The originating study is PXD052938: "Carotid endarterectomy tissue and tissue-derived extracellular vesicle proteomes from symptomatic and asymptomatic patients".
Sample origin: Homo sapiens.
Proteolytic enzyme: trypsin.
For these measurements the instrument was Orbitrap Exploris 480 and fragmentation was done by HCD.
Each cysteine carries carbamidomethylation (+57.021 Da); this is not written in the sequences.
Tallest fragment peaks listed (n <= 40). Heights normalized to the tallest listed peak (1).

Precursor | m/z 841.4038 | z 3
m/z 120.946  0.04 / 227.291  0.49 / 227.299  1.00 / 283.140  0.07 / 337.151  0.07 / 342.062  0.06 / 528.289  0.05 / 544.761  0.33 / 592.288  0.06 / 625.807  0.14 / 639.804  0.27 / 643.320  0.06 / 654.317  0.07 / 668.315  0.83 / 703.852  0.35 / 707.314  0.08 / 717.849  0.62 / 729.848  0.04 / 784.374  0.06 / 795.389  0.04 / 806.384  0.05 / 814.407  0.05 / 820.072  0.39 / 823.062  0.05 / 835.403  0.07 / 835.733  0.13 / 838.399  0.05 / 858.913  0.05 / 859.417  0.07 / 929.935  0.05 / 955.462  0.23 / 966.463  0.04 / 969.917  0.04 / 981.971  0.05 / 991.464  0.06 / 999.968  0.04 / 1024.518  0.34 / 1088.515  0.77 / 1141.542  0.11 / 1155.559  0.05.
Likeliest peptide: [Gln->pyro-Glu]-QPQFISRDWHGVPGQVDAAM[Oxidation]AGR, 90%
PTMs: cyclisation to pyroglutamate on the N-terminus and oxidation on M20 | Formula: C110H164N34O33S | Error: -1.0 ppm | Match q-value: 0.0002 | Neutral mass: 2521.190 Da | Order not shown by the fragments: Q1-Q3, F4-D8, G14-Q15, A18-R23
Assigned peaks: 668.32: b11++, 1088.52: y11+, 717.85: b12++, 820.07: precursor-CH4SO+++, 1024.52: y11-CH4SO+, 544.76: y11++, 639.80: b10++, 955.46: b8+, 835.73: precursor-NH3+++, 1141.54: b9+, 707.31: y7+, 283.14: PGQ internal, 835.40: precursor-H2O+++, 337.15: b3+, 859.42: b15++ isotope, 784.37: y15++, 592.29: y6+, 643.32: y7-CH4SO+, 991.46: y10+, 806.38: y8+, 858.91: b15++, 528.29: y6-CH4SO+